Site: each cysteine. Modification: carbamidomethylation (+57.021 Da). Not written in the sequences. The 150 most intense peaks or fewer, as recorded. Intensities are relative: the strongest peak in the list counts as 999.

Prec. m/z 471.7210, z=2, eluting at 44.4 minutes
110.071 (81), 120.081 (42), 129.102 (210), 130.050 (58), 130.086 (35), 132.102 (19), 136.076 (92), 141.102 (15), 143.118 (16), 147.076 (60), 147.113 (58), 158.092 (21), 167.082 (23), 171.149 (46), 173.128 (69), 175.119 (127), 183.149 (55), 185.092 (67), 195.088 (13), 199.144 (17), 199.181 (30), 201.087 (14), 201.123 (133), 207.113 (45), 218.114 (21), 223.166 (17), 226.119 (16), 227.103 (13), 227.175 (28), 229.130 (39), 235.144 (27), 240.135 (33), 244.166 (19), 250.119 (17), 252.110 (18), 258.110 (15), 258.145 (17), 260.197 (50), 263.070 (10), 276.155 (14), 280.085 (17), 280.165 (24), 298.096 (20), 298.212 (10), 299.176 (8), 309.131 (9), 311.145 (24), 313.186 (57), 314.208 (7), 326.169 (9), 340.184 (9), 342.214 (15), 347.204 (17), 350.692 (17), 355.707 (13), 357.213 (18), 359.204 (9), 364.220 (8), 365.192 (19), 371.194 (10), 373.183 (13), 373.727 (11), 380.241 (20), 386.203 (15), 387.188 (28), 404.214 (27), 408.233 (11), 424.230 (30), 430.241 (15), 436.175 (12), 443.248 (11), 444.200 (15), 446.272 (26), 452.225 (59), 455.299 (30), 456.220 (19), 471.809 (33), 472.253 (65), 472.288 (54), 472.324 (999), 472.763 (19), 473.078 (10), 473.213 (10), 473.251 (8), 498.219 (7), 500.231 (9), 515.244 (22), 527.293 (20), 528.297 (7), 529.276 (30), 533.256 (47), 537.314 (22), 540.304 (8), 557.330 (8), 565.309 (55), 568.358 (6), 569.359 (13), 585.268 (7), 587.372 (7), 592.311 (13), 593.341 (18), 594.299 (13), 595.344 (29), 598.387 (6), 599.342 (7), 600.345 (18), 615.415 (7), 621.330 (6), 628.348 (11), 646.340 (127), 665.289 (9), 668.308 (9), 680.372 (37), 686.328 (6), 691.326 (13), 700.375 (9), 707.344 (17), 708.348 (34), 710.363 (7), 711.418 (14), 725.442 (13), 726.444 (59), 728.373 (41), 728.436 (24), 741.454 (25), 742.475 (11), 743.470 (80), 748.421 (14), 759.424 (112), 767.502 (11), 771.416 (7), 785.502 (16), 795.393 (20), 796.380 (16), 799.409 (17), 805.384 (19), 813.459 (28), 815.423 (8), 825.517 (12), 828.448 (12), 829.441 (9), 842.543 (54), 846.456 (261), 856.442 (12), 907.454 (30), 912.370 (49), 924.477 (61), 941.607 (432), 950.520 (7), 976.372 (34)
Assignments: y1 = 175.119; y3 = 347.204; y4 = 446.272; y5 = 593.341; y6 = 680.372; y7 = 795.393; b2 = 263.070; y1-NH3 = 158.092; y2-NH3 = 229.130; immonium F = 120.081
Proposed peptide: M[Oxidation]DSFVTAR [90%]
Chemical formula: C39H63N11O14S | Calculated monoisotopic mass: 941.4277 Da | Intensity explained: 6%

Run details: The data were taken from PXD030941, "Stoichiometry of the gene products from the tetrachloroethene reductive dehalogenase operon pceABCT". Digestion of the proteins employed trypsin. Note that the instrument was Orbitrap Exploris 480.